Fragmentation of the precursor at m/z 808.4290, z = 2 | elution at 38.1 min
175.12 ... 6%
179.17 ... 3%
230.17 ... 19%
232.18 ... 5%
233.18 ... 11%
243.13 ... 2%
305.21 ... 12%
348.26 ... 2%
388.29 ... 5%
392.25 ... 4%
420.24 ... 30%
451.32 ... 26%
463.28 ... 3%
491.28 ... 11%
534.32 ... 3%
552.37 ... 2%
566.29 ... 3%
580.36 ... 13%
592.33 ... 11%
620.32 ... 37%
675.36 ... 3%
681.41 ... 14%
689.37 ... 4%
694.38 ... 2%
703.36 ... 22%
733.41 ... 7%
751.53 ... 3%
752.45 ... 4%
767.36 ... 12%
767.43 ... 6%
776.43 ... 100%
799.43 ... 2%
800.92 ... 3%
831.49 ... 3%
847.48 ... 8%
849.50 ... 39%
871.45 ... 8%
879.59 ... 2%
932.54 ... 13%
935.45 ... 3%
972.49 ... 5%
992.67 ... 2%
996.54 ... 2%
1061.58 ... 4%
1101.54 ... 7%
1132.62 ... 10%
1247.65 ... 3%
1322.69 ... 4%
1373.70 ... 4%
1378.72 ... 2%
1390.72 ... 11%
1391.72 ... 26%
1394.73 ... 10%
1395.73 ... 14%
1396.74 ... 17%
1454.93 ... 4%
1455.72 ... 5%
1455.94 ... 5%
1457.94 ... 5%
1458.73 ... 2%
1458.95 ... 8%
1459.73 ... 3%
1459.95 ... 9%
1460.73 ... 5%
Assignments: 305.21 [tag ion], 392.25 [a1], 420.24 [b1], 451.32 [y1], 463.28 [a2], 491.28 [b2], 580.36 [y2], 592.33 [a3], 620.32 [b3], 681.41 [y3], 703.36 [b4-CH4SO], 752.45 [y4], 767.36 [b4], 776.43 [precursor-CH4SO++], 799.43 [precursor-H2O++], 831.49 [y5-H2O], 849.50 [y5], 871.45 [b6-CH4SO], 932.54 [y6-CH4SO], 935.45 [b6], 972.49 [b7-CH4SO], 996.54 [y6], 1061.58 [y7-CH4SO], 1101.54 [b8-CH4SO], 1132.62 [y8-CH4SO]
Assignment: [TMTpro]-DAEM[Oxidation]PATEK[TMTpro] - confident, 99%
PTMs: a TMTpro tag on the N-terminus, oxidation on M4 and a TMTpro tag on K9 | Elemental formula: C56[13C]14H116N12[15N]4O24S | Calculated monoisotopic mass: 1614.8420 Da | Precursor error: +0.9 ppm | Intensity explained: 62% | Bonds covered: 8 of 8 | From protein: Filamin-A (FLNA, P21333) | Position in protein: 25-33

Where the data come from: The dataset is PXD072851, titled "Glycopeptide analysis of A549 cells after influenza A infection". Host proteins cross-linked to influenza A haemagglutinin were knocked down by siRNA in A549 cells, and the effect on the host proteome and on haemagglutinin glycosylation after infection was measured. Full proteome and glycopeptide-enriched samples were TMT-labelled, pooled and pre-fractionated before LC-MS/MS; these runs are full-proteome fractions of one TMT set. Experimental condition: organism: Homo sapiens; influenza A virus; strain: A549; material: cells; fraction: F14. Proteins were digested with trypsin. The method of fragmentation was HCD.